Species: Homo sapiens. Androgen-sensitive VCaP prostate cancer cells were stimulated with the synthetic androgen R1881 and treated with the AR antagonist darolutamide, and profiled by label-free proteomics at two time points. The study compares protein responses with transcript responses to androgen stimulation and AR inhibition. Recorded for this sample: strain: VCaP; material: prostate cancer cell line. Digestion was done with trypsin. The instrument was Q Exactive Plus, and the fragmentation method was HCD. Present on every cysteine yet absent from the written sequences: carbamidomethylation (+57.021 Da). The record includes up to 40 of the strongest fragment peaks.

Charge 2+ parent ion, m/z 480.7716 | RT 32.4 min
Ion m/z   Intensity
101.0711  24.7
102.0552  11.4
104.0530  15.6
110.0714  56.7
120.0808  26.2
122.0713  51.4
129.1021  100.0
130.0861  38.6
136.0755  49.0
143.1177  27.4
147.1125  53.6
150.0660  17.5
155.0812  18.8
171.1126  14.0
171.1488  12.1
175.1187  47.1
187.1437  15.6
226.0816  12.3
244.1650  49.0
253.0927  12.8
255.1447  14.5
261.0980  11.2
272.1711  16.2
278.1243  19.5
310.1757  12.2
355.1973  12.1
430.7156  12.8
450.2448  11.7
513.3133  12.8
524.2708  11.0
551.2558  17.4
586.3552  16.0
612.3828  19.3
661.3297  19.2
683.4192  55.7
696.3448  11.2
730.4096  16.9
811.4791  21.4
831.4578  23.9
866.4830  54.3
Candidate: HQT(-h2o)VQLPR
Estimated probability: 0.65
Close rivals: anything else (0.35)
Identified fragments:
101.07,imm(Q)
110.07,imm(H)
175.12,y1
255.14,y2-NH3
272.17,y2
513.31,y4
612.38,y5